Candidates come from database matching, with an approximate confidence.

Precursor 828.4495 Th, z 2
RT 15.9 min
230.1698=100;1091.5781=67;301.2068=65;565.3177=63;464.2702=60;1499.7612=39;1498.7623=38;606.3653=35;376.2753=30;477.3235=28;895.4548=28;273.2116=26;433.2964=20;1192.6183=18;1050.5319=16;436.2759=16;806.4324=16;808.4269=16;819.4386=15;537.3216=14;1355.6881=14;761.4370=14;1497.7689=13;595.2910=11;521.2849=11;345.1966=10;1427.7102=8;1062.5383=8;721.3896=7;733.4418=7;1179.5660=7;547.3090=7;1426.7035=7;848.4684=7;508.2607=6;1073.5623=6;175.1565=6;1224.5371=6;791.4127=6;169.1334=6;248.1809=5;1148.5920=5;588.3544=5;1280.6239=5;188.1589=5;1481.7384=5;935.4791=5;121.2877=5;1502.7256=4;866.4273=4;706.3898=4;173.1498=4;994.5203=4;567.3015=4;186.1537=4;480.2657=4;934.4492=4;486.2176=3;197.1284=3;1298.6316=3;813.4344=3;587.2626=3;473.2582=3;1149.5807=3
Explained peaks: 376.2753 y1 +K(tmt), 477.3235 y2 +T, 606.3653 y3 +E, 721.3896 y4 +D, 808.4269 y5 +S, 895.4548 y6 +S, 994.5203 y7 +V, 1091.5781 y8 +P, 1192.6183 y9 +T, 1355.6881 y10 +Y, 301.2068 b1 +(tmt)-A, 464.2702 b2 +Y, 565.3177 b3 +T, 761.4370 b5 +PV, 848.4684 b6 +S, 1050.5319 b8 +SD, 1179.5660 b9 +E, 1280.6239 b10 +T, 588.3544 y3-H2O, 1073.5623 y8-H2O, 547.3090 b3-H2O, 273.2116 a1, 436.2759 a2, 537.3216 a3, 733.4418 a5, 819.4386 precursor-H2O 2+, 169.1334 internal PV-CO, 197.1284 internal PV, 486.2176 internal PVSSD, 230.1698 intact tag
ID: (tmt)-AYTPVSSDETK(tmt)
Conf.: almost certain
PTMs: a TMT 6/10/11-plex tag on the N-terminus and a TMT 6/10/11-plex tag on K11
Theoretical neutral mass: 1654.8820 Da
Matched intensity: 71%
Bond coverage: 10 of 10
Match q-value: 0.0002
Species: Gallus gallus
Observed mass: 1654.884 Da
Order taken from the database: none
Apparently also in the isolation window: (tmt)-DYSPVC(cam)GTDGK(tmt) [z=2] - 433.2964 y2, 508.2607 b2, 595.2910 b3, 706.3898 y5, 791.4127 b5, 866.4273 y6, 1062.5383 y8, 1149.5807 y9, 1224.5371 b9

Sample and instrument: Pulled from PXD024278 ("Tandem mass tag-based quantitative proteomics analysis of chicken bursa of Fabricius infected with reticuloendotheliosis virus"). Derived from Gallus gallus. Digestion of the proteins employed trypsin. Peptides were fragmented with HCD and the spectra were recorded on Q Exactive Plus.